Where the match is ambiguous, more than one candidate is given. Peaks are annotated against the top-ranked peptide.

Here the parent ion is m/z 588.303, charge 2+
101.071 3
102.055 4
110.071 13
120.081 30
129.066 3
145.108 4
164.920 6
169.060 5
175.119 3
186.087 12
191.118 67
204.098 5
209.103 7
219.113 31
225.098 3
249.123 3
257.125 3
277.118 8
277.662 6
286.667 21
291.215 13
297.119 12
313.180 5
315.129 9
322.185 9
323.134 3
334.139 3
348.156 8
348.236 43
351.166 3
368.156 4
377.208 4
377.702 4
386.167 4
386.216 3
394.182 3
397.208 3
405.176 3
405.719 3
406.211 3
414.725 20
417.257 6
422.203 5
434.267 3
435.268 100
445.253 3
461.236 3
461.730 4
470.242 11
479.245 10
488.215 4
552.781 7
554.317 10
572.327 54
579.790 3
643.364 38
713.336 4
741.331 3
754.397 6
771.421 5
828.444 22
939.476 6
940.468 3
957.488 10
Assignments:
291.215 → y1
348.236 → y2
435.268 → y3
572.327 → y4
643.364 → y5
322.185 → y5^2+
771.421 → y6
386.216 → y6^2+
828.444 → y7
414.725 → y7^2+
957.488 → y8
479.245 → y8^2+
552.781 → y9^2+
219.113 → b2
348.156 → b3
405.176 → b4
741.331 → b7
417.257 → y3-18
554.317 → y4-18
313.180 → y5-18^2+
754.397 → y6-17
377.208 → y6-18^2+
377.702 → y6-17^2+
405.719 → y7-18^2+
406.211 → y7-17^2+
939.476 → y8-18
940.468 → y8-17
470.242 → y8-18^2+
191.118 → a2
713.336 → a7
579.790 → precursor-17^2+
186.087 → internal-GQ
209.103 → internal-AH
225.098 → internal-HS
249.123 → internal-FE-28
257.125 → internal-GQA
277.118 → internal-FE
297.119 → internal-EGQ-18
315.129 → internal-EGQ
334.139 → internal-FEG
386.167 → internal-EGQA
394.182 → internal-GQAH
101.071 → Q immonium
102.055 → E immonium
110.071 → H immonium
120.081 → F immonium
145.108 → tag ion
Best match: AFEGQAHSGK[+144.1021] (prob. 99%)
PTMs: an iTRAQ 4-plex tag on K10; Calculated mass: 1174.5853 Da; Backbone bonds with an ion: 9 of 9; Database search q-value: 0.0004; Protein: Solute carrier family 2, facilitated glucose transporter member 3 (Slc2a3, P32037); Protein positions: 464-473; Precursor neutral mass: 1174.591 Da; Order not fixed by the main ion series: none

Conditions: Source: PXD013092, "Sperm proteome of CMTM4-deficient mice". Sample: Mus musculus. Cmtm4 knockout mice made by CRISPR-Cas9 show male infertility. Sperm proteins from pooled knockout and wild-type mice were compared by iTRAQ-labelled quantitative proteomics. Sample conditions: material: sperm; itraq mix: Cmtm4 knockout and wild type. The proteins had been digested by trypsin. Which instrument? Q Exactive.